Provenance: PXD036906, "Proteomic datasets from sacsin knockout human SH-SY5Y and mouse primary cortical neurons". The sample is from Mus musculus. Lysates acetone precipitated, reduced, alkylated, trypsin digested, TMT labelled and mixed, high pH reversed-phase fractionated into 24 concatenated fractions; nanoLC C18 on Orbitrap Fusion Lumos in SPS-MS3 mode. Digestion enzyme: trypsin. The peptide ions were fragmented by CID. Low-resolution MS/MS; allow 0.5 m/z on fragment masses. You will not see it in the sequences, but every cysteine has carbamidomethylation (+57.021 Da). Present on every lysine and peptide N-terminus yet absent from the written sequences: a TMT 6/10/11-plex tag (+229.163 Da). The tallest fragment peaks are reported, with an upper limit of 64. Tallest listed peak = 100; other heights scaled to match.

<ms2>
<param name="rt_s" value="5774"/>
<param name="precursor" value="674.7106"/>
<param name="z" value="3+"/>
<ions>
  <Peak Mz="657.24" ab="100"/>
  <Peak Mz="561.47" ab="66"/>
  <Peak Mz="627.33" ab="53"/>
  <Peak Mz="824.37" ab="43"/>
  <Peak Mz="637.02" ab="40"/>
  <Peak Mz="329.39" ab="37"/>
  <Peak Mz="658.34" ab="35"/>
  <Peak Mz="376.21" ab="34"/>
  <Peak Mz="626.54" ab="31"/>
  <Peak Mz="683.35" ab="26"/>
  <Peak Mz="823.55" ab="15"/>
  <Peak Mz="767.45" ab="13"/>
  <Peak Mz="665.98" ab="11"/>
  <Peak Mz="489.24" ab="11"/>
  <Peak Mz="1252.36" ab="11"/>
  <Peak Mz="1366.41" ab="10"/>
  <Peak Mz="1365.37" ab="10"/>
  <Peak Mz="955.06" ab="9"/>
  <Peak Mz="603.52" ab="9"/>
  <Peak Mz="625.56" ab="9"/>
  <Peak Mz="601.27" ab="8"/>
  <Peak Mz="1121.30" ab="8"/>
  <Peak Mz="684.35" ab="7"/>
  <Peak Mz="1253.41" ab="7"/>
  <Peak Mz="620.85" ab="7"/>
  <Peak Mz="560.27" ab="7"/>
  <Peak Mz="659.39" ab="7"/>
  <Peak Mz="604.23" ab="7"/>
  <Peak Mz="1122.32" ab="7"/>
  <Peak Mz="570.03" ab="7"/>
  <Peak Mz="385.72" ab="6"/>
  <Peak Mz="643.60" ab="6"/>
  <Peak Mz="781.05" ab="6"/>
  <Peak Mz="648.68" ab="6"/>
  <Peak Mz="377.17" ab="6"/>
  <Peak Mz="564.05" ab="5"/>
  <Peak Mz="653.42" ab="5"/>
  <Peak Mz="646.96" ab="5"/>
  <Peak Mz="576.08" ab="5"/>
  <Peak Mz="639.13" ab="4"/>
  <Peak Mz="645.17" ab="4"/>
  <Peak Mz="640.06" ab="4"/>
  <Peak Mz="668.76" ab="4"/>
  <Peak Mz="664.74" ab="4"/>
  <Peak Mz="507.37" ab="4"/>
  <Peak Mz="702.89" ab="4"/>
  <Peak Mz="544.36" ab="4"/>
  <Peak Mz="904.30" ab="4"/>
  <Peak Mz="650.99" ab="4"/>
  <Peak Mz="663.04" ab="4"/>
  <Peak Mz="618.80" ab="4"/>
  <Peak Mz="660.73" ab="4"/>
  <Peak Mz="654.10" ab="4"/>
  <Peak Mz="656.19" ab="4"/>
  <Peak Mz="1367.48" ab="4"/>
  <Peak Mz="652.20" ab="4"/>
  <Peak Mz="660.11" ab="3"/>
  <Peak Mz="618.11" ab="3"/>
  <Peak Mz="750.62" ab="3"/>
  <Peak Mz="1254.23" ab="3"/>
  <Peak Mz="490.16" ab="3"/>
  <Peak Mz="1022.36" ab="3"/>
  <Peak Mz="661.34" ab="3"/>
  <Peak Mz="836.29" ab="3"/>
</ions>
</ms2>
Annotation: y_1 376.21 | y_2 489.24 | y_3 560.27 | y_4 657.24 | y_4(2+) 329.39 | y_5(2+) 385.72 | y_9(2+) 645.17 | y_13(2+) 823.55 | b_7 1022.36 | b_8 1121.30 | b_8(2+) 561.47 | b_9 1252.36 | b_9(2+) 626.54 | b_10 1365.37 | b_10(2+) 683.35 | b_12(2+) 767.45 | b_13(2+) 824.37 | y_2 M+1 490.16 | y_4 M+1 658.34 | b_8 M+1 1122.32 | b_9 M+1 1253.41 | b_10 M+1 1366.41
Rank 1: FGLEGCEVMIPALK
Confidence: near certain
Close rivals: none
Calculated monoisotopic mass: 2021.1095 Da | Precursor error: +0.2 ppm | Share of listed intensity explained: 62% | Bonds covered: 9 of 13 | Observed mass: 2021.110 Da | Order not shown by the fragments: G2-G5, C6-E7